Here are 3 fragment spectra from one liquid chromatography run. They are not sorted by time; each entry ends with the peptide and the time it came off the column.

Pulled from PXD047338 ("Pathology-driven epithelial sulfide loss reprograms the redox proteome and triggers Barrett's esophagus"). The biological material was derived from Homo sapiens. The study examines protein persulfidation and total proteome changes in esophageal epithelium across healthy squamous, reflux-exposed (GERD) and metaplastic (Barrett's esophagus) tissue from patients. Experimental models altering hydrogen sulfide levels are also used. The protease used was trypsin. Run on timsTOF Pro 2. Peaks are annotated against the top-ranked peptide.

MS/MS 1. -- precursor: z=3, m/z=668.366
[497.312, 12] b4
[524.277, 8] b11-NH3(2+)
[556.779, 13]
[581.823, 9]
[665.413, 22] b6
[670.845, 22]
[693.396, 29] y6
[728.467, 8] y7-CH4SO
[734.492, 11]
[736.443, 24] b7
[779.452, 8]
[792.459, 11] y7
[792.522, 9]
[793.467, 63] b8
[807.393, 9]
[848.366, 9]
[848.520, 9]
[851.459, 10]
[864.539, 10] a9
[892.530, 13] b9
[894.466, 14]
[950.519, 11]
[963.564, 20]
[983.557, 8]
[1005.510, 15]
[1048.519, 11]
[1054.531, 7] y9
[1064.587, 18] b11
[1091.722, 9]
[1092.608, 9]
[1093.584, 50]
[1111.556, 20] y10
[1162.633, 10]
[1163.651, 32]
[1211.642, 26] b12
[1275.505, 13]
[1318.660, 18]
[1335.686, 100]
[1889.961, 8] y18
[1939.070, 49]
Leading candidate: LNRLPAAGVGDM[+15.9949]VM[+15.9949]ATVKK
How sure: 0.99
Retention time: 50.2 min

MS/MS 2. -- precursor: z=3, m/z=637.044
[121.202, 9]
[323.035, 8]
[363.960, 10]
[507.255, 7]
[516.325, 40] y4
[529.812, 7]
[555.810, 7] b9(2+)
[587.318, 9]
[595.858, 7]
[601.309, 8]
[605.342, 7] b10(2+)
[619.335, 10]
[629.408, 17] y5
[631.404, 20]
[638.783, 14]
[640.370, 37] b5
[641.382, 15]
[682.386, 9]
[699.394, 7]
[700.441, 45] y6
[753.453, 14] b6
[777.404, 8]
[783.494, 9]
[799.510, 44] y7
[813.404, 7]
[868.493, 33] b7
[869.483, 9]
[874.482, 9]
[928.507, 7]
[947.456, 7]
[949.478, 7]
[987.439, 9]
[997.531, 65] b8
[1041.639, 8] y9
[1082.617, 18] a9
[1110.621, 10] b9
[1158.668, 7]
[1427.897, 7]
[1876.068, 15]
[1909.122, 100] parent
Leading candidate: REQLLLDELVALVNKR
How sure: 0.99
Retention time: 127.8 min

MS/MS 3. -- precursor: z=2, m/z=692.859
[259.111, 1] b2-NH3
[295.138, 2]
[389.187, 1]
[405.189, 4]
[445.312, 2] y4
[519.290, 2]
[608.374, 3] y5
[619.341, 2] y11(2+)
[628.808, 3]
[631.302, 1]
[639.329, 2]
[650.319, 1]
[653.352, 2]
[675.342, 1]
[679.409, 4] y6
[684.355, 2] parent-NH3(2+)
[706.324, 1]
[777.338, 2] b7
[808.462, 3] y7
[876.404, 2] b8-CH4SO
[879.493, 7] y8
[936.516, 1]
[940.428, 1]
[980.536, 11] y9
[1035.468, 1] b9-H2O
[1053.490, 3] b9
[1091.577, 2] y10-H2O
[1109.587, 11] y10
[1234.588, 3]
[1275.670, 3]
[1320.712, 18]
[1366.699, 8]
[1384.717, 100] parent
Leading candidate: M[+15.9949]KETAEAYLGKK
How sure: 0.99
Retention time: 19.4 min